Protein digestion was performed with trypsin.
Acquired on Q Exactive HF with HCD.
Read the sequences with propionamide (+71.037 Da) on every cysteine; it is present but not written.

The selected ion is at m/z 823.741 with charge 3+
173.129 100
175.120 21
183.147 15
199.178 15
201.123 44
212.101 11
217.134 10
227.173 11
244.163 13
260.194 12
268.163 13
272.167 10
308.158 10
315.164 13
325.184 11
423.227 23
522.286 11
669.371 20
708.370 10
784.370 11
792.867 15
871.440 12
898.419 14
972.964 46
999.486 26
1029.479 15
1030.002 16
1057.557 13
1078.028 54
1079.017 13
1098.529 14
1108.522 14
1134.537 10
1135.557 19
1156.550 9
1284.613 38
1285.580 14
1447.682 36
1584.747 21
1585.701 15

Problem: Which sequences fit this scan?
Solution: SINPLGGFVHYGEVTNDFVM[Dioxidation]LK
Est. probability: 0.90

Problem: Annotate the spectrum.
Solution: 173.129 [a2], 201.123 [b2], 212.101 [int(NP)], 260.194 [y2], 315.164 [b3], 423.227 [y3], 522.286 [y4], 669.371 [y5], 784.370 [y13-NH3++], 792.867 [y13++], 898.419 [y7], 972.964 [y17++], 999.486 [y8], 1078.028 [y19++], 1098.529 [y9], 1284.613 [y11], 1447.682 [y12], 1584.747 [y13]

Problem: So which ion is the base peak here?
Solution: What appears at m/z 173.129 is a2, namely the first 2 residues (SI), charge 1+, minus CO.

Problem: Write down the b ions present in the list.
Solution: b2 and b3.